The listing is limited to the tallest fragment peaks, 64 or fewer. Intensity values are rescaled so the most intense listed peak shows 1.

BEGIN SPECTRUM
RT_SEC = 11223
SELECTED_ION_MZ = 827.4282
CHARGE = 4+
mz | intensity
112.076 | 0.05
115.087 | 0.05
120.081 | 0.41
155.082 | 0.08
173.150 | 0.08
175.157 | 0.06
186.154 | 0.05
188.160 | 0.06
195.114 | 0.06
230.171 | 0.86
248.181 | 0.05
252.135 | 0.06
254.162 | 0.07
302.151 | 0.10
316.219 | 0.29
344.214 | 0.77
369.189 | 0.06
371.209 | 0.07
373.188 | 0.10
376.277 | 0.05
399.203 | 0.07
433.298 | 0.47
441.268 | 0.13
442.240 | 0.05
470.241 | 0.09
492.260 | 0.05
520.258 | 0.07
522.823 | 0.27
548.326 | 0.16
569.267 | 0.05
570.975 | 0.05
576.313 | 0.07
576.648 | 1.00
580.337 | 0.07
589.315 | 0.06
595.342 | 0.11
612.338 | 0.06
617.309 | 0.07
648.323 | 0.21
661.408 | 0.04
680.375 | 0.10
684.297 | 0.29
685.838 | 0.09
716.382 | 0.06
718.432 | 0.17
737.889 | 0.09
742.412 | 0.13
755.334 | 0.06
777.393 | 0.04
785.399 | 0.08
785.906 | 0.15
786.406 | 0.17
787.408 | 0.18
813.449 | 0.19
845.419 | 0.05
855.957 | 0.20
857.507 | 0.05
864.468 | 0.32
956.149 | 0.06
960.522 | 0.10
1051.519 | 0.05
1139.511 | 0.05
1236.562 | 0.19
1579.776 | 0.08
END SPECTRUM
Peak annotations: 376.28 (y1+), 433.30 (y2+), 548.33 (y3+), 661.41 (y4+), 718.43 (y5+), 522.82 (y8++), 580.34 (y9++), 680.38 (y11++), 737.89 (y12++), 492.26 (y12+++), 864.47 (y14++), 576.65 (y14+++), 956.15 (y24+++), 344.21 (b1+), 441.27 (b2+), 595.34 (b4+), 742.41 (b5+), 813.45 (b6+), 960.52 (b7+), 1579.78 (b12+), 857.51 (y6-NH3+), 855.96 (y14-NH3++), 1051.52 (y17-NH3++), 316.22 (a1+), 155.08 (int(PG)), 195.11 (int(PP)), 252.14 (int(PPG)), 254.16 (int(PR)), 302.15 (int(PGF)), 369.19 (int(DPR)), 373.19 (int(PGFA)), 399.20 (int(PPGF)), 442.24 (int(DAVR)), 470.24 (int(PPGFA)), 520.26 (int(PGFAF)), 569.27 (int(PRDAE)), 617.31 (int(PPGFAF)), 684.30 (int(PRDAED)), 120.08 (imm F), 230.17 (intact tag)
Interpretation: (+229.16)-NPPGFAFVEFEDPRDAEDAVRGLDGK(+229.16), probability 99%
Modified residues: a TMT 6/10/11-plex tag on the N-terminus and a TMT 6/10/11-plex tag on K26
Chemical formula: C142[13C]8H226N36[15N]2O46
Calculated monoisotopic mass: 3305.6723 Da
Precursor mass error: +3.5 ppm
Intensity explained: 79%
Residues the ladder does not order: P3-G4, V8-D12, P13-R14, A16-E17, A19-R21

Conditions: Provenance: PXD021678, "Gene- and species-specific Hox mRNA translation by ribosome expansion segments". Sample: Mus musculus. The study asks how a stem-loop in the 5' UTR of mouse Hoxa9 mRNA recruits ribosomes through rRNA expansion segment ES9S. RNA-protein complexes were pulled down with 4xS1m-aptamer fusion RNAs (Hoxa9 elements P3 and P4 in C3H/10T1/2 cell lysate; Hoxa9 IRES180 and an unrelated viral IRES in E11.5 embryo lysate) against an aptamer-only control, and quantified by TMT 6plex. 4xS1m aptamer RNA affinity pulldown from cryomilled lysates, RNase A elution, reduction/alkylation, trypsin digestion, C18 desalting, TMT 6plex labelling; nano-UPLC C18 180 min gradient, Orbitrap Elite data-dependent top-15 HCD. Sample details: strain: C3H/10T1/2; material: cell lysate; extract: 4xS1m aptamer RNA pulldown, RNase A eluate. The proteins had been digested by trypsin. The peptide ions were fragmented by HCD; the mass spectrometer was LTQ Orbitrap Elite.